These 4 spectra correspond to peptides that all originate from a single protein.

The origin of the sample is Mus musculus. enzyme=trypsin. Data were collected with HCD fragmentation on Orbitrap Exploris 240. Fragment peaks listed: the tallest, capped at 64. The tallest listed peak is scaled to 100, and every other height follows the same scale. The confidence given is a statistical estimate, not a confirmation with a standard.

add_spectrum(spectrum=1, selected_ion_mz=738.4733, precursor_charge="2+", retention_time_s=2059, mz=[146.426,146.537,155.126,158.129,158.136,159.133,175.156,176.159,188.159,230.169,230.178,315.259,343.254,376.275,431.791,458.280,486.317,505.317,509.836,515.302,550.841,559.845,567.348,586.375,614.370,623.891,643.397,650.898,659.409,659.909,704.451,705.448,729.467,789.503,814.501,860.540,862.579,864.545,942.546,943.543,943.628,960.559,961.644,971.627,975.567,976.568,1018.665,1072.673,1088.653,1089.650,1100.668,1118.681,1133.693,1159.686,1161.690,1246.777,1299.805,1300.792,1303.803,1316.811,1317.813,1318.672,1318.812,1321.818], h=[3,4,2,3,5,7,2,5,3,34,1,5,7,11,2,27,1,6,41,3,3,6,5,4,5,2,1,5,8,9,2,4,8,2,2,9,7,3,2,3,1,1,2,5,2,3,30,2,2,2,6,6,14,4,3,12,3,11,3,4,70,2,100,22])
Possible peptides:
1. (tmt)-LDGVK(tmt)EK(tmt)	99%
Fragment ions:
ion	m/z
y5²⁺	509.836
whole tag	230.169
y5	1018.665
b2	458.280
y6	1133.693
y1	376.275
parent-H2O²⁺	729.467
y3	862.579
b1	343.254
b6	1100.668
y2	505.317
y6²⁺	567.348
b5	971.627
b4	614.370
a1	315.259
a4	586.375
b6²⁺	550.841
b3	515.302
y4	961.644
a6	1072.673
internal GVK(tmt)E	643.397
b5²⁺	486.317
y4-H2O	943.628

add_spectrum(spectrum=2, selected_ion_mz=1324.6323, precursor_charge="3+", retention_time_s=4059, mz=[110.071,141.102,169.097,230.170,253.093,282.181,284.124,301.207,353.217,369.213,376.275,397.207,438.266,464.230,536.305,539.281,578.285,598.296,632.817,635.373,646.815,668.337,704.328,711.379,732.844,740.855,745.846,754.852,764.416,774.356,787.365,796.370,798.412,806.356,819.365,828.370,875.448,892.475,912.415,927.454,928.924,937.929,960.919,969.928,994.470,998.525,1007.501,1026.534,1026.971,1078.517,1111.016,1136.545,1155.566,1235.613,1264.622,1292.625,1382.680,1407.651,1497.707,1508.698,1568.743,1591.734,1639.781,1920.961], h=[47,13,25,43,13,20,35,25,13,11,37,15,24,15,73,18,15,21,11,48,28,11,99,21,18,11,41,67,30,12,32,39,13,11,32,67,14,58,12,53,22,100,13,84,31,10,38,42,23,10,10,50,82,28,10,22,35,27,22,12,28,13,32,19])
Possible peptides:
1. (tmt)-AHC(cam)LSEVEHDTM(ox)PADLPAIAADFVEDQEVC(cam)K(tmt)	99%
Fragment ions:
ion	m/z
b10²⁺	704.328
b15²⁺	969.928
b8	1155.566
y2	536.305
b11²⁺	754.852
b12²⁺	828.370
y5	892.475
b6	927.454
y7	1136.545
y3	635.373
imm H	110.071
whole tag	230.170
b11-H2O²⁺	745.846
y6	1007.501
y1	376.275
internal PAD	284.124
y9	1382.680
y12	1639.781
b12-H2O²⁺	819.365
y4	764.416
y8	1235.613
b9²⁺	646.815
y11	1568.743
b10	1407.651
b1	301.207
internal PA	169.097
b2	438.266
b9	1292.625
y10	1497.707
b3	598.296
b4	711.379
internal LPA	282.181
y15	1920.961
internal PAIAAD	539.281
internal PADL	397.207
b6²⁺	464.230
b8²⁺	578.285
y5-NH3	875.448
b15-H2O²⁺	960.919
internal HD	253.093
internal PAIA	353.217
b12-CH4SO	1591.734
b5	798.412
internal PA-CO	141.102
b11	1508.698
b14²⁺	912.415
a9	1264.622

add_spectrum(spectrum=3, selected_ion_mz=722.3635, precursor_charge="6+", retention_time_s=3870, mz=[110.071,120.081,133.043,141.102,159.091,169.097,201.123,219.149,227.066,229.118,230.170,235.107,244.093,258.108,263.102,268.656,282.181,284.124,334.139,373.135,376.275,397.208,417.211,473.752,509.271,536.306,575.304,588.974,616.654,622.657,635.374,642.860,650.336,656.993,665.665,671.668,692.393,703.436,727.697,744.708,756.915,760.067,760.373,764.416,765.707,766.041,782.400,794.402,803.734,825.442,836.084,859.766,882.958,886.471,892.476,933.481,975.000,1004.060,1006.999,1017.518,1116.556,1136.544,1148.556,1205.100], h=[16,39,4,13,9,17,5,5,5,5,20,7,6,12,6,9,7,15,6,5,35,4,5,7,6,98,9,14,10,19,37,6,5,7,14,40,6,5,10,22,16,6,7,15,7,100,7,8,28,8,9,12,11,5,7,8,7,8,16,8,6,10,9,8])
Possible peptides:
1. (tmt)-K(tmt)AHC(cam)LSEVEHDTM(ox)PADLPAIAADFVEDQEVC(cam)K(tmt)	99%
Fragment ions:
ion	m/z
b16³⁺	766.041
y2	536.306
b13³⁺	671.668
imm F	120.081
y3	635.374
y1	376.275
b17³⁺	803.734
whole tag	230.170
b12³⁺	622.657
internal PA	169.097
imm H	110.071
b13²⁺	1006.999
b9²⁺	756.915
y4	764.416
internal PAD	284.124
b11³⁺	588.974
internal PA-CO	141.102
internal QE	258.108
b19³⁺	859.766
b11²⁺	882.958
b15³⁺	727.697
y7	1136.544
b16²⁺	1148.556
b18³⁺	836.084
y2²⁺	268.656
y16²⁺	1017.518
b17²⁺	1205.100
b10²⁺	825.442
b12²⁺	933.481
y5	892.476
internal LPA	282.181
internal DF-CO	235.107
internal ADF	334.139
b8²⁺	692.393
internal DQ	244.093
internal DF	263.102
b7²⁺	642.860
internal EDQ	373.135
internal EV	229.118
internal LS	201.123
imm C(cam)	133.043
internal PADL	397.208

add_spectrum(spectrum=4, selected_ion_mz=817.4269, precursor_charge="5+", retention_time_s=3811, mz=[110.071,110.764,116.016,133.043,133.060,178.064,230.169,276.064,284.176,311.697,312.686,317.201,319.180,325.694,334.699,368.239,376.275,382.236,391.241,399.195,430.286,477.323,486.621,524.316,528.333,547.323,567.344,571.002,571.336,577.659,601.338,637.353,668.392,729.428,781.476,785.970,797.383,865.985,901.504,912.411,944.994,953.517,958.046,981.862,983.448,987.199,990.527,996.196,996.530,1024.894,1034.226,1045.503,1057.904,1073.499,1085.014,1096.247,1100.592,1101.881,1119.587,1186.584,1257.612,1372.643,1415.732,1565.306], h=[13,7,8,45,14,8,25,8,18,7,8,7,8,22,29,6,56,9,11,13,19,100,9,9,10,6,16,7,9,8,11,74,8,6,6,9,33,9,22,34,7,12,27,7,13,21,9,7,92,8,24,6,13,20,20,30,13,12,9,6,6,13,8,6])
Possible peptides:
1. (tmt)-SLHTLFGDK(tmt)LC(cam)AIPNLRENYGELADC(cam)C(cam)TK(tmt)	99%
Fragment ions:
ion	m/z
y2	477.323
b22³⁺	996.530
y3	637.353
y1	376.275
imm C(cam)	133.043
y5	912.411
y4	797.383
b25³⁺	1096.247
b4²⁺	334.699
b13²⁺	958.046
whole tag	230.169
b23³⁺	1034.226
b12²⁺	901.504
b4-H2O²⁺	325.694
y16²⁺	1085.014
b2	430.286
b3²⁺	284.176
b3	567.344
b24³⁺	1057.904
y6	983.448
b8	1100.592
y4²⁺	399.195
imm H	110.071
b21³⁺	953.517
b12³⁺	601.338
b5²⁺	391.241
b9³⁺	486.621
b10²⁺	785.970
b10³⁺	524.316
b11²⁺	865.985
b5-H2O²⁺	382.236
b4	668.392
internal DC(cam)	276.064
b11³⁺	577.659
y3²⁺	319.180
b1	317.201
b5	781.476
b9²⁺	729.428

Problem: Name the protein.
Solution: Albumin (Alb, P07724).

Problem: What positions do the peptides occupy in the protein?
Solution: SLHTLFGDKLCAIPNLRENYGELADCCTK (89-117), LDGVKEK (206-212), KAHCLSEVEHDTMPADLPAIAADFVEDQEVCK (310-341), AHCLSEVEHDTMPADLPAIAADFVEDQEVCK (311-341).

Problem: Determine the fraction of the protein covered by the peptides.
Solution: Sequence coverage is 11% (68 of 608 residues).